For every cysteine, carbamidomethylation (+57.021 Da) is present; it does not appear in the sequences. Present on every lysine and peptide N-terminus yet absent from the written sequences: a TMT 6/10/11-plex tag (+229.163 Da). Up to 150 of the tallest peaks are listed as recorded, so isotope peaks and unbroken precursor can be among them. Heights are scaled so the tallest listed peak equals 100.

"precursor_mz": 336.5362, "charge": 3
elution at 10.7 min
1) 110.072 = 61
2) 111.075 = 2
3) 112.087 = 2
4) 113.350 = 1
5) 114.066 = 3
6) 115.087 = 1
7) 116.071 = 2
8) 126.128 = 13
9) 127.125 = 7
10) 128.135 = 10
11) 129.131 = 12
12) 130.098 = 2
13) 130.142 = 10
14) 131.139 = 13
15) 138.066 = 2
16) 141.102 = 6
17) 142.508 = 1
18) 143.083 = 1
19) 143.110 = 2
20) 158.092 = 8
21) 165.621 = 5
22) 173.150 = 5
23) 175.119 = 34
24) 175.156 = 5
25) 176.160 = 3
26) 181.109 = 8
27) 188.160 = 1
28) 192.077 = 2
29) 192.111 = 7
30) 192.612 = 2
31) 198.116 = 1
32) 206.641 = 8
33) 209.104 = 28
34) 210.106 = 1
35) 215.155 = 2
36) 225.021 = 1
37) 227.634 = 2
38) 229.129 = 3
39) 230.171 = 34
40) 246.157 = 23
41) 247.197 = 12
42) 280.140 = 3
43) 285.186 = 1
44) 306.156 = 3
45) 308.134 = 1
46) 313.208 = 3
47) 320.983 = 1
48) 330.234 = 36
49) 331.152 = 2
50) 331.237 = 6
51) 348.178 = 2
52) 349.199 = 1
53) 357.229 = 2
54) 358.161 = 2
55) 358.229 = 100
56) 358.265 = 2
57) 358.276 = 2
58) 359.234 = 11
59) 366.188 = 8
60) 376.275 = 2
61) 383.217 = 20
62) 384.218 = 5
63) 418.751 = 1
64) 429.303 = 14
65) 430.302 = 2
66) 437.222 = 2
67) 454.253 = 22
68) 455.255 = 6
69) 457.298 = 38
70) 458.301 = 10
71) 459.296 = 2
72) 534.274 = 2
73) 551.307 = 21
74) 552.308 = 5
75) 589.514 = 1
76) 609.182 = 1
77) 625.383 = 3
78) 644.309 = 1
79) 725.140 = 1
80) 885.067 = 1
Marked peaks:
mz,ion
110.072,imm. H
111.075,imm. H+i
112.087,imm. R-NH3
126.128,reporter
127.125,reporter
128.135,reporter
129.131,reporter
130.142,reporter
131.139,reporter
158.092,y1-NH3
175.119,y1
181.109,int. AH-CO
192.111,y3^2
192.612,y3^2+i
209.104,int. AH
210.106,int. AH+i
227.634,y4^2
229.129,y2-NH3
230.171,tag ion
246.157,y2
280.140,int. AHA
306.156,int. PAH
330.234,a1
331.237,a1+i
358.229,b1
359.234,b1+i
366.188,y3-NH3
383.217,y3
384.218,y3+i
429.303,a2
430.302,a2+i
437.222,y4-NH3
454.253,y4
455.255,y4+i
457.298,b2
458.301,b2+i
534.274,y5-NH3
551.307,y5
552.308,y5+i
625.383,b4
What it could be:
1. QVPAHAR: 99%
Mods: only the fixed ones | Formula: C41[13C]4H75N14[15N]O11 | Mass error: -0.7 ppm | Intensity explained: 86% | Cleavages seen: 6 of 6 | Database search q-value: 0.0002 | Protein match: Complement factor B (CFB, P00751) | Neutral mass: 1006.587 Da | Residues whose order the peaks leave open: none

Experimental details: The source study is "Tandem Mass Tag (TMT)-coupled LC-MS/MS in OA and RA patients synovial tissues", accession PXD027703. The analysed material came from Homo sapiens. Conditions of this sample: run type: fraction series; material: synovial tissue; mixed groups: rheumatoid arthritis pools and osteoarthritis pools; extract: high pH reversed-phase peptide fraction. Digestion was done with trypsin. The instrument in this experiment was Q Exactive; ions were fragmented by HCD.